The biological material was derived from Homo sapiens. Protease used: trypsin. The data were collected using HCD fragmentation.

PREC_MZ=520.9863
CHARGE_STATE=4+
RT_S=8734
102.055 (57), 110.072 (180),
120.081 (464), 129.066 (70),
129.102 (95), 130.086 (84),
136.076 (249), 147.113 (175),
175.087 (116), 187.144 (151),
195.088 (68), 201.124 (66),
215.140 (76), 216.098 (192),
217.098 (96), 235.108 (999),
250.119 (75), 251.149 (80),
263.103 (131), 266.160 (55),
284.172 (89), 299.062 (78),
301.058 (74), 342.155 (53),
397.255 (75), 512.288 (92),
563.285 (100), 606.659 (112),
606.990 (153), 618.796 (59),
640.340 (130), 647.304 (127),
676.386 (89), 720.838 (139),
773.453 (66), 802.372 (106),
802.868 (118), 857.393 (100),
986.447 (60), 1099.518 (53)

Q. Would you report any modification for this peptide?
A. Yes, the peptide has carbamidomethylation on C12.

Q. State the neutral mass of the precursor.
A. 2079.916 Da, where the mass equals 4 times (m/z − 1.00728).

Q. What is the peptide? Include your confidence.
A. DFTNYFGHLEGC[Carbamidomethyl]GADLHK (99%)

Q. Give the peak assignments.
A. Imm-E 102.055, Imm-H 110.072, Imm-F 120.081, int(GA) 129.066, y1-H2O 129.102, y1-NH3 130.086, Imm-Y 136.076, y1 147.113, int(GH) 195.088, int(TN) 216.098, a2 235.108, int(HL) 251.149, b2 263.103, y2-H2O 266.160, y2 284.172, int(FGH) 342.155, y3 397.255, y4 512.288, y11(2+) 618.796, y6 640.340, y12(2+) 647.304, y13(2+) 720.838, y14(2+) 802.372, y14(2+) iso1 802.868, y8 857.393, y9 986.447, y10 1099.518

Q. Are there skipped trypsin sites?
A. Zero missed sites.

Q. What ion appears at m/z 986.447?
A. m/z 986.447 is due to y9, that is, the last 9 residues (EGCGADLHK), charge 1+.

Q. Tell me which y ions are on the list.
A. y1, y2, y3, y4, y6, y8, y9, y10, y11, y12, y13 and y14.

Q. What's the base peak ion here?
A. m/z 235.108 is identified as a2, representing the first 2 residues (DF), charge 1+, minus CO.